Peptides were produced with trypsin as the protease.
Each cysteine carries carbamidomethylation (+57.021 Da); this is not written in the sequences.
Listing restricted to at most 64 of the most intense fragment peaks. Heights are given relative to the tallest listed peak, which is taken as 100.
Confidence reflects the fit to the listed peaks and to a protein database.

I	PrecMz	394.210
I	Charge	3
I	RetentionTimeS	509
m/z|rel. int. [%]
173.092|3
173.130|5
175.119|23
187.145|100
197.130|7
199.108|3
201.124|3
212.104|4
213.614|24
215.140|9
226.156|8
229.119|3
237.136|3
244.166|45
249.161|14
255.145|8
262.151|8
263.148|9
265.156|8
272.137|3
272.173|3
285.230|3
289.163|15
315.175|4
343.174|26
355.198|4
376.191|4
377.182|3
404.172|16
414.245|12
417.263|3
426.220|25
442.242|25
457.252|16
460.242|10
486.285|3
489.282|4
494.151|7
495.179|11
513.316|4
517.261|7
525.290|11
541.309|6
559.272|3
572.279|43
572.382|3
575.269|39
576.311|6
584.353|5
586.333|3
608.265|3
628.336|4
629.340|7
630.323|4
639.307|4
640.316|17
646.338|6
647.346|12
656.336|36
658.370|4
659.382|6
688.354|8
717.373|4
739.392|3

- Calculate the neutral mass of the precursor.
  Using (m/z − 1.00728) × 3, the mass is 1179.608 Da.

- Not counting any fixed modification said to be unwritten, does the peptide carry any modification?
  Nope.

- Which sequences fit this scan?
  RGEVVDVHNR
Confidence: 99%
Runners-up: none found

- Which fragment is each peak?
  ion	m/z
y1	175.119
y2	289.163
y3	426.220
y3^2+	213.614
y4	525.290
y4^2+	263.148
y5	640.316
y6	739.392
b3	343.174
b4	442.242
b5	541.309
b6	656.336
y2-NH3	272.137
b5-H2O^2+	262.151
b6-NH3	639.307
a3	315.175
a4	414.245
a5	513.316

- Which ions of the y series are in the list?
  y1, y2, y3, y4, y5 and y6.

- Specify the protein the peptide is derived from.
  Protein FAM71A-like (LOC123390008, A0A8U0RRU0, Mustela putorius), residues 172 to 181 (other genes whose proteins hold it: 4).